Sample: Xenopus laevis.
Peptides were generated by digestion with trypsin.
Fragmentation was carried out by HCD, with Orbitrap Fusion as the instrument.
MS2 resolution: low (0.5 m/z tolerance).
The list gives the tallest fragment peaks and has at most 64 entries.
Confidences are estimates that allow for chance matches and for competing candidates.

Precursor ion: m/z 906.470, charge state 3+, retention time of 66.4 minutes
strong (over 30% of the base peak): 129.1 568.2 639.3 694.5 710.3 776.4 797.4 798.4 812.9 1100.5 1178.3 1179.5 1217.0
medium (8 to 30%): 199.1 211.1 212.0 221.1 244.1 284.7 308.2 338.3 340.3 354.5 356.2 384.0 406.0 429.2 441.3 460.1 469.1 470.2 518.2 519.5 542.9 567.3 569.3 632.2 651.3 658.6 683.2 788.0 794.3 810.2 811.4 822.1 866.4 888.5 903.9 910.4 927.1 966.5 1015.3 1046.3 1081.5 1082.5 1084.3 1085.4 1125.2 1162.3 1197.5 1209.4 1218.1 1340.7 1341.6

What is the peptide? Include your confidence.
LSHMPPLPLNPNNNPGNLSAAPPAQR (99%)

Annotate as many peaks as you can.
y5++ (284.7) | b4 (469.1) | y5 (568.2) | y5 isotope (569.3) | y6 (639.3) | y7 (710.3) | b7 (776.4) | y8 (797.4) | y8 isotope (798.4) | y17++ (866.4) | y9 (910.4) | y11 (1081.5) | b10-H2O (1082.5) | b10 (1100.5) | y22++ (1125.2) | b11-H2O (1179.5) | b11 (1197.5)

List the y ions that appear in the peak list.
y5, y6, y7, y8, y9, y11, y17 and y22.